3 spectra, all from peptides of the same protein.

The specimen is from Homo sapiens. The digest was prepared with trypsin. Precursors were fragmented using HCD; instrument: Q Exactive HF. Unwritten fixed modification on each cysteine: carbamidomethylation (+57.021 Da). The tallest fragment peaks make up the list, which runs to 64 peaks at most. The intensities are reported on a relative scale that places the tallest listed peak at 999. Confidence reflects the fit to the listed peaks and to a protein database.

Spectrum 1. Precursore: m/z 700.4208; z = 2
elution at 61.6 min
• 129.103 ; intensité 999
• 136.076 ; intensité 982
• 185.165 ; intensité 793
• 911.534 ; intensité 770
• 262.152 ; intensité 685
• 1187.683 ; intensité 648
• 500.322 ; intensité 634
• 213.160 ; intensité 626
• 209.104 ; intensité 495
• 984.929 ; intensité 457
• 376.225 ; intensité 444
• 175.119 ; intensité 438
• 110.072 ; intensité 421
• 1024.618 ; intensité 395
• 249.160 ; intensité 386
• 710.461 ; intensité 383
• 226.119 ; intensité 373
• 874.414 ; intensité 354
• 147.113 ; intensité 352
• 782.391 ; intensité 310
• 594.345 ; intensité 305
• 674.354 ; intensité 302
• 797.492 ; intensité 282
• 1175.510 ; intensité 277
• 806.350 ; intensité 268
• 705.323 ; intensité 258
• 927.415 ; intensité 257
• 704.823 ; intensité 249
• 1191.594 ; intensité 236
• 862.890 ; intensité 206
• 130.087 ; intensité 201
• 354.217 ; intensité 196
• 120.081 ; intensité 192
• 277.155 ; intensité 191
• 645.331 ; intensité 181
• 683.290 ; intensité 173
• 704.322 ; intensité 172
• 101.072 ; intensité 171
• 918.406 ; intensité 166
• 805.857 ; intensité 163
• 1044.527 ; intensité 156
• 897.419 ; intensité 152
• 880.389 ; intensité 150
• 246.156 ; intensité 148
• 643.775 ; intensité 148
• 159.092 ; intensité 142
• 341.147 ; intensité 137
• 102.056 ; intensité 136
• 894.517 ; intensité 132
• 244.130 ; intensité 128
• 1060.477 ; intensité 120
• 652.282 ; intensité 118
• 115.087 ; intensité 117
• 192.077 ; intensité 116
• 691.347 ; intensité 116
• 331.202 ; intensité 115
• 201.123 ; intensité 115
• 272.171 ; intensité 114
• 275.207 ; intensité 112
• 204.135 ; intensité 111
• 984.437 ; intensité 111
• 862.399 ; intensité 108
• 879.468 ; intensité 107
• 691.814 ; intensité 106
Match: VIYINSPLPQKK
Confidence in the match: confident, 99%
Peak identities: 147.11: y1 | 275.21: y2 | 500.32: y4 | 710.46: y6 | 797.49: y7 | 911.53: y8 | 1024.62: y9 | 1187.68: y10 | 594.35: y10^2 | 213.16: b2 | 376.23: b3 | 129.10: y1-H2O | 130.09: y1-NH3 | 894.52: y8-NH3 | 185.17: a2 | 354.22: int PQK | 101.07: imm Q | 136.08: imm Y

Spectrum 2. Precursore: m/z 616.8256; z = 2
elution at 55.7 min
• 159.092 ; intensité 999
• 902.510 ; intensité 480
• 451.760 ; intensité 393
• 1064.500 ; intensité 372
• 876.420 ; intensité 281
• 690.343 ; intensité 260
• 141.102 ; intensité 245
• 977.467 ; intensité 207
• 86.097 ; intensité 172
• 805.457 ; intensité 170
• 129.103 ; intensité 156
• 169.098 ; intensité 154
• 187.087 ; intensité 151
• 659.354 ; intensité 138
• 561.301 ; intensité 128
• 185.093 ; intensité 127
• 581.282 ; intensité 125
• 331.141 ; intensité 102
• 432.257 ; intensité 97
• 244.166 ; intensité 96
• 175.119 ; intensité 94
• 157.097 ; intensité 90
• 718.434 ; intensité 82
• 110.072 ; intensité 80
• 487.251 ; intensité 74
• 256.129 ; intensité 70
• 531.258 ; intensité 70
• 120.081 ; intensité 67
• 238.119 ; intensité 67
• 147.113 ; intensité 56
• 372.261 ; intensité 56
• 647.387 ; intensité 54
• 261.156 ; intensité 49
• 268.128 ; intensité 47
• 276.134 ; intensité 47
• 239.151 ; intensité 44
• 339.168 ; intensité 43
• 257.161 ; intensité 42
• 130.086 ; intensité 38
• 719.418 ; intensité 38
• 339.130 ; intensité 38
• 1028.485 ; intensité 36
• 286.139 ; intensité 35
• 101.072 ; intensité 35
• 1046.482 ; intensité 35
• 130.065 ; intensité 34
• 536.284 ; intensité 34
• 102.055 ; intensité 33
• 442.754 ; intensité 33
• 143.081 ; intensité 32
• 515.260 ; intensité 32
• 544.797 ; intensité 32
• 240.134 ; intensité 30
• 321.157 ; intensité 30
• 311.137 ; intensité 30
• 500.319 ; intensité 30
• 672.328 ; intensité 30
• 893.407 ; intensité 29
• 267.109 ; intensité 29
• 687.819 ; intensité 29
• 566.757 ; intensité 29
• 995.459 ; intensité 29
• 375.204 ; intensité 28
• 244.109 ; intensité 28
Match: SGWPSAFQKPK
Confidence in the match: confident, 99%
Peak identities: 147.11: y1 | 244.17: y2 | 372.26: y3 | 500.32: y4 | 647.39: y5 | 805.46: y7 | 902.51: y8 | 451.76: y8^2 | 544.80: y9^2 | 331.14: b3 | 129.10: y1-H2O | 130.09: y1-NH3 | 442.75: y8-H2O^2 | 536.28: y9-NH3^2 | 238.12: int PSA-H2O | 256.13: int PSA | 531.26: int PSAFQ | 659.35: int PSAFQK | 101.07: imm Q | 120.08: imm F | 159.09: imm W

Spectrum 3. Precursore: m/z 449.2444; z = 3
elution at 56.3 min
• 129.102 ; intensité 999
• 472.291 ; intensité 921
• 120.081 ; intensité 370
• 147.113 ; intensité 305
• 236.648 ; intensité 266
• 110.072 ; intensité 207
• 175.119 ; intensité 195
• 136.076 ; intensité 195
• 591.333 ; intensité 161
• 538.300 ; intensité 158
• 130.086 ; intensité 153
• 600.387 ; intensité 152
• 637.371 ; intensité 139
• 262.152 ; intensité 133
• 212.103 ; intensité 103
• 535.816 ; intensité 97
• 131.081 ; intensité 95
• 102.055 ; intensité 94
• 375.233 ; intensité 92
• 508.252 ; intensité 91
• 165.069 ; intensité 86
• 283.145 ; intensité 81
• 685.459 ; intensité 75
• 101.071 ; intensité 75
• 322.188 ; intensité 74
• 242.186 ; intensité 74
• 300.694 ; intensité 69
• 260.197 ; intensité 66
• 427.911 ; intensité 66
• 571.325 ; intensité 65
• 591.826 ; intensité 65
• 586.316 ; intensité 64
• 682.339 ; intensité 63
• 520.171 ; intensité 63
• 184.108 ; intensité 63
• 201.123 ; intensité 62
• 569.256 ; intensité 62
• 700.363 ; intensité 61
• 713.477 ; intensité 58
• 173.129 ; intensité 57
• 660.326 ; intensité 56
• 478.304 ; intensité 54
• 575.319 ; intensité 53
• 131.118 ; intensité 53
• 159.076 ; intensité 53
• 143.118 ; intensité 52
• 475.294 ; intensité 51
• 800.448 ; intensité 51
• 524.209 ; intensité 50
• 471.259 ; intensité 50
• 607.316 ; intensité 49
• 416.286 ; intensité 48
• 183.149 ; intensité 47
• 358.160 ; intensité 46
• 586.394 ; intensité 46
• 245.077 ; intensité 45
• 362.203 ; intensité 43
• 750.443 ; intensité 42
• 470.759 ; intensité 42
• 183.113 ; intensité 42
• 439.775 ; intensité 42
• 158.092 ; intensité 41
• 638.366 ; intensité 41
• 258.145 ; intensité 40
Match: M(ox)QDELLKPISR
Confidence in the match: confident, 99%
Peak identities: 175.12: y1 | 262.15: y2 | 375.23: y3 | 472.29: y4 | 236.65: y4^2 | 600.39: y5 | 300.69: y5^2 | 713.48: y6 | 478.30: y8^2 | 535.82: y9^2 | 520.17: b4 | 586.32: b10^2 | 158.09: y1-NH3 | 591.33: y10-NH3^2 | 212.10: b2-CH4SO | 569.26: b5-CH4SO | 682.34: b6-CH4SO | 427.91: parent-CH4SO^3 | 358.16: int DEL | 101.07: imm Q | 102.06: imm E

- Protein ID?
  Little elongation complex subunit 2 (ICE2, Q659A1).

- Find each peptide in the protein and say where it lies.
  VIYINSPLPQKK (321-332), MQDELLKPISR (651-661), SGWPSAFQKPK (695-705).

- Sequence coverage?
  34/982 residues (3%).